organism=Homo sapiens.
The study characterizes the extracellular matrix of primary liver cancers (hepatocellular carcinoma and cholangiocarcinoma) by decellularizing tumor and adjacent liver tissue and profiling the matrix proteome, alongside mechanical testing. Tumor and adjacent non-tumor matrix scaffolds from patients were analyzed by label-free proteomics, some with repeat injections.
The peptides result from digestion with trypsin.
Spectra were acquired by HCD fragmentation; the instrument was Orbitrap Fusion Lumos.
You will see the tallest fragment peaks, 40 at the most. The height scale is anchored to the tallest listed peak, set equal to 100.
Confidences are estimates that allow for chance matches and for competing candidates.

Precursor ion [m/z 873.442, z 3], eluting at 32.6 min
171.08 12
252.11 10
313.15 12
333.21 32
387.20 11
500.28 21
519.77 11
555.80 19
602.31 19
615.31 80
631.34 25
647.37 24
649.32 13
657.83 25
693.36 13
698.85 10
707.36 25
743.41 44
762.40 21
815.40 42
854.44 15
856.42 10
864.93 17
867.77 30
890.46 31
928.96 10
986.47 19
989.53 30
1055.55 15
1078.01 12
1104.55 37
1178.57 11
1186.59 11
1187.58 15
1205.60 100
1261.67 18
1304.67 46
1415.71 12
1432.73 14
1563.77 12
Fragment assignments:
313.15: internal PSQ
333.21: y3
387.20: b3
500.28: b4
519.77: b9-NH3^2+
615.31: b5
647.37: y6
649.32: b11-NH3^2+
657.83: b11^2+
698.85: b12-NH3^2+
707.36: b12^2+
743.41: b6
762.40: y7
815.40: b14^2+
856.42: b15-NH3^2+
864.93: b15^2+
867.77: precursor-NH3^3+
890.46: y8
928.96: b16^2+
986.47: b17^2+
989.53: y9
1055.55: b9
1078.01: b19-H2O^2+
1104.55: y10
1178.57: b21-NH3^2+
1186.59: b10
1187.58: y11-H2O
1205.60: y11
1304.67: y12
1415.71: y13-NH3
1432.73: y13
1563.77: y14
Peptide: RTEIDKPSQMQVTDVQDNSISVK
Confidence in the match: 99%
Modified residues: none | Monoisotopic mass: 2617.3017 Da | Explained intensity: 86% | Organism: Homo sapiens | Precursor neutral mass: 2617.304 Da | Stretches of unproven order: R1-E3, P7-Q9, N18-I20, S21-K23